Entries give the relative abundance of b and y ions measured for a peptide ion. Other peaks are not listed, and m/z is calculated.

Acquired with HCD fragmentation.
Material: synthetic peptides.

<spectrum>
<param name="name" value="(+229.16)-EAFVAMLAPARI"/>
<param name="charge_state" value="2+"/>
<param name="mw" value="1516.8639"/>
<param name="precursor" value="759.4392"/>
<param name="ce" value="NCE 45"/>
<x>288.20 359.21 430.25 456.29 527.33 577.32 676.39 747.42 771.45 842.49 878.46 991.55 1159.67</x>
<int>70 680 650 120 130 740 610 1000 60 90 380 80 90</int>
<label>"y2" "b1" "b2" "y4" "y5" "b3" "b4" "b5" "y7" "y8" "b6" "b7" "y11"</label>
</spectrum>

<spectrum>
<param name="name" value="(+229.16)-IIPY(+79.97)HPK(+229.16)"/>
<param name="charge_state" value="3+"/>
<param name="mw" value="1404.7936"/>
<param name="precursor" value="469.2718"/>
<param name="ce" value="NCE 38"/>
<x>237.17 305.70 343.25 376.28 427.21 456.34 467.24 473.33 475.74 532.28 553.39 610.39 796.42 933.48 950.47</x>
<int>130 40 240 240 10 650 80 1000 110 20 40 20 150 10 20</int>
<label>"y2²⁺" "y3²⁺" "b1" "y1" "y4²⁺" "b2" "b5²⁺" "y2" "y5²⁺" "y6²⁺" "b3" "y3" "b4" "b5" "y5"</label>
</spectrum>

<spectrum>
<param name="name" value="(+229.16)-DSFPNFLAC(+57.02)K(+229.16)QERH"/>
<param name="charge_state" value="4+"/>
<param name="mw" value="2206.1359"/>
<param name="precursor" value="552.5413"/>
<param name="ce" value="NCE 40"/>
<x>156.08 312.18 345.20 432.23 441.22 463.77 511.27 543.79 569.28 579.30 635.85 676.35 709.38 766.40 790.39 937.46</x>
<int>340 40 150 400 10 30 150 110 20 1000 160 10 90 40 200 30</int>
<label>"y1" "y2" "b1" "b2" "y3" "y5²⁺" "y10³⁺" "y6²⁺" "y4" "b3" "y8²⁺" "b4" "y9²⁺" "y10²⁺" "b5" "b6"</label>
</spectrum>

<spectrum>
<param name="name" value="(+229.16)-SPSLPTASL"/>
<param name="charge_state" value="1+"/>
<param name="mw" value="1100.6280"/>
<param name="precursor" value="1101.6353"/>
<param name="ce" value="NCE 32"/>
<x>219.13 290.17 317.20 391.22 414.26 488.27 501.29 601.36 614.37 711.42 785.44 812.47 883.51 970.54</x>
<int>20 20 400 10 10 340 460 60 1000 30 150 130 160 100</int>
<label>"y2" "y3" "b1" "y4" "b2" "y5" "b3" "y6" "b4" "b5" "y8" "b6" "b7" "b8"</label>
</spectrum>